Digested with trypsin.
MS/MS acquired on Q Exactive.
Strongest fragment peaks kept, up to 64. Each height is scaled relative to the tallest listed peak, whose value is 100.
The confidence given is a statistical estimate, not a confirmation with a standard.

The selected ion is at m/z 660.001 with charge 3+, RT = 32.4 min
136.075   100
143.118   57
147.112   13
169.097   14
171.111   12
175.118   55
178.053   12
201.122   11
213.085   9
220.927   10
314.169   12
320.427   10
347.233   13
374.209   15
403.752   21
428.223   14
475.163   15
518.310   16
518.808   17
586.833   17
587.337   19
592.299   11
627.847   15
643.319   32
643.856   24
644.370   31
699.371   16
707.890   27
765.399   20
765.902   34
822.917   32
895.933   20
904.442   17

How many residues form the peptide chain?
17 residues.

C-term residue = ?
R, arginine.

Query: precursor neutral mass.
1976.981 Da = 3 × (m/z − 1.00728).

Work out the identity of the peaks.
Y immonium (136.075); a2 (143.118); int(PA) (169.097); b2 (171.111); y1 (175.118); y7 2+ (403.752); y9 2+ (518.310); y9 2+ isotope (518.808); y10 2+ (586.833); y10 2+ isotope (587.337); y11 2+ (643.856); y12-NH3 2+ (699.371); y12 2+ (707.890); y13 2+ (765.399); y13 2+ isotope (765.902); y14 2+ (822.917); y15-NH3 2+ (895.933); y15 2+ (904.442)

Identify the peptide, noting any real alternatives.
GLYDDQNHTQPAPRPLR
How sure: 0.99

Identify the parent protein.
Uncharacterized protein (NITMOv2_3356, A0A0K2GFL3), residues 212 to 228.

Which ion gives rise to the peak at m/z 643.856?
m/z 643.856, ion y11 2+, the last 11 residues (NHTQPAPRPLR), charge 2+.

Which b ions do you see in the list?
b2.

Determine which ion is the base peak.
Peak m/z 136.075 -> Y immonium: the immonium ion of tyrosine.